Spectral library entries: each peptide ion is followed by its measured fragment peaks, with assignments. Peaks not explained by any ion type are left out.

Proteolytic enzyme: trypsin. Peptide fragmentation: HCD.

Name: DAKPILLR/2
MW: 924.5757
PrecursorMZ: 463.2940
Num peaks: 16
158.093 2 y1-NH3
159.077 8 a2
175.119 12 y1
187.072 2 b2
288.205 3 y2
297.156 2 b3-H2O
306.216 7 y5 2+
324.230 5 int(PIL)
361.752 3 y6-NH3 2+
370.266 5 y6 2+
384.263 3 y3-NH3
401.287 4 y3
514.373 6 y4
594.396 3 y5-NH3
611.425 100 y5
739.520 4 y6
Reliability: almost certain

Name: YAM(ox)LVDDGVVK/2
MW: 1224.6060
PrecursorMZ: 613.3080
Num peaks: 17
129.102 18 y1-H2O
130.087 7 y1-NH3
136.076 100 Imm-Y
147.113 13 y1
246.182 15 y2
272.125 5 int(DGV)
288.084 4 int(DDG)
332.164 5 int(AM(ox)L)
364.133 15 b3-H2O
382.144 4 b3
387.152 13 int(VDDG)
402.272 17 y4
517.298 11 y5
632.326 19 y6
731.396 35 y7
844.481 26 y8
1062.552 11 y10
Reliability: almost certain

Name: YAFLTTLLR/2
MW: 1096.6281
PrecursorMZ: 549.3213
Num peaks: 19
112.087 5 Imm-R-NH3
120.081 100 Imm-F
136.076 99 Imm-Y
158.094 7 y1-NH3
175.120 41 y1
187.144 21 int(LT-CO)
197.130 8 int(LT-H2O)
207.113 50 a2
215.141 11 int(LT)
233.165 22 int(FL-CO)
235.108 39 b2
261.161 7 int(FL)
271.178 6 y2-NH3
354.179 5 a3
502.338 14 y4
603.385 54 y5
716.466 33 y6
863.538 47 y7
934.578 19 y8
Reliability: almost certain

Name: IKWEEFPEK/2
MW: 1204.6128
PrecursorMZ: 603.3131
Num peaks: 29
120.081 2 Imm-F
129.103 100 y1-H2O
130.087 4 y1-NH3
147.113 9 y1
159.092 4 Imm-W
199.109 2 int(PE-CO)
225.160 1 b2-NH3
227.103 6 int(PE)
242.186 6 b2
258.146 1 y2-H2O
259.094 1 int(EE)
276.156 4 y2
316.129 5 int(WE)
355.197 3 y3-H2O
373.209 31 y3
406.160 1 int(EEF)
428.267 2 b3
445.173 7 int(WEE)
520.278 10 y4
538.257 3 y8-NH3 2+
546.773 8 y8 2+
592.243 2 int(WEEF)
631.311 1 y5-H2O
649.320 5 y5
778.363 8 y6
833.423 1 b6
946.431 2 y7-H2O
964.443 31 y7
1092.538 3 y8
Reliability: almost certain